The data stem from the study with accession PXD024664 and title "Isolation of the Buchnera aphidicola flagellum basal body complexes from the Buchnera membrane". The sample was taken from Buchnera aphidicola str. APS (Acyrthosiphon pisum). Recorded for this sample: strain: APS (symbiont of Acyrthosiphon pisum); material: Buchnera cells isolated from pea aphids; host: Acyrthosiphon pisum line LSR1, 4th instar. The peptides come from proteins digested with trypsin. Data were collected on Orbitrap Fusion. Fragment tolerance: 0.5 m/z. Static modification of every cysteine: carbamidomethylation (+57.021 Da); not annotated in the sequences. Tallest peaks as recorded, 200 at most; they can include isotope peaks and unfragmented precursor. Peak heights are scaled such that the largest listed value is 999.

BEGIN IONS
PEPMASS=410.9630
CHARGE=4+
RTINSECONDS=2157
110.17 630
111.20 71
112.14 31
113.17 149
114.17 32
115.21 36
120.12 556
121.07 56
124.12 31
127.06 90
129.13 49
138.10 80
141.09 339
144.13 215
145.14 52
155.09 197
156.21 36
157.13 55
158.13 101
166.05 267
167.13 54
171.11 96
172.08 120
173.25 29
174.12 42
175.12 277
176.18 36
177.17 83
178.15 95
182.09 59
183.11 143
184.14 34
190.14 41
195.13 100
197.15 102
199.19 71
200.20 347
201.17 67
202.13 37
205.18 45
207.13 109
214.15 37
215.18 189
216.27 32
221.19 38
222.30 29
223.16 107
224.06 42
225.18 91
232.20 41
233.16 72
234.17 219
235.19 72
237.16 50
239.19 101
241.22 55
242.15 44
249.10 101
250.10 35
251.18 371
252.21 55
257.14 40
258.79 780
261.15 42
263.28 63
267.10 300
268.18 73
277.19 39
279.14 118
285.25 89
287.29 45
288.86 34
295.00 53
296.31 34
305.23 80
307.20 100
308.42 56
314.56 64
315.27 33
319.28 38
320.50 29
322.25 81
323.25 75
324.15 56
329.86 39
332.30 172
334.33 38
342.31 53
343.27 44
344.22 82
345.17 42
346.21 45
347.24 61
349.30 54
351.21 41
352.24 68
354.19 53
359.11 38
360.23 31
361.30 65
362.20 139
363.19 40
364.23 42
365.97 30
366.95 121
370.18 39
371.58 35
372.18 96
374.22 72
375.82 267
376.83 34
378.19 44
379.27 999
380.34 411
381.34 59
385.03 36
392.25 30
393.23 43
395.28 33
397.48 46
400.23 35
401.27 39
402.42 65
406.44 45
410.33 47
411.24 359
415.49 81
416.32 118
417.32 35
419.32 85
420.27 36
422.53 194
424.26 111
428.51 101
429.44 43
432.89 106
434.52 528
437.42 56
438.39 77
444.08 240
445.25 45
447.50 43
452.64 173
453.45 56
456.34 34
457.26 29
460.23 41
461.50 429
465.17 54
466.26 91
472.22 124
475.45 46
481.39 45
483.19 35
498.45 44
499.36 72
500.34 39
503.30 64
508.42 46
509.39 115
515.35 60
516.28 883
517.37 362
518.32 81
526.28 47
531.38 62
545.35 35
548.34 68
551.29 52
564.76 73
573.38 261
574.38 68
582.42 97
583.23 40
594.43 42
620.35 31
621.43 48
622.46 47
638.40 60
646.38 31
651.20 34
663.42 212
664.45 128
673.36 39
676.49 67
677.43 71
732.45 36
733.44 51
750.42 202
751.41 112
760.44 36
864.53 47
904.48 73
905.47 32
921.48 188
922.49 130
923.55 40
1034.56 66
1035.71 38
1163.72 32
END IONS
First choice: NLLHELGNSFHGFR (prob. 99%)
Modified residues: none
Error: +0.6 ppm
Share of listed intensity explained: 38%
Backbone bonds with an ion: 12 of 13
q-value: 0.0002
Precursor neutral mass: 1639.823 Da
Residues whose order the peaks leave open: N1-L2
Peak identities:
imm H: 110.17
imm F: 120.12
y1-NH3: 158.13
y1: 175.12
a2: 200.20
y4 2+: 258.79
y2-NH3: 305.23
y2: 322.25
y5 2+: 332.30
y3-NH3: 362.20
y3-NH3 isotope: 363.19
y6 2+: 375.82
y3: 379.27
y7 2+: 432.89
y11 3+: 434.52
y8 2+: 461.50
y12 3+: 472.22
y4: 516.28
y4 isotope: 517.37
y10 2+: 582.42
y5: 663.42
y6: 750.42
y6 isotope: 751.41
y7: 864.53
y8: 921.48
y8 isotope: 922.49
y9: 1034.56
y9 isotope: 1035.71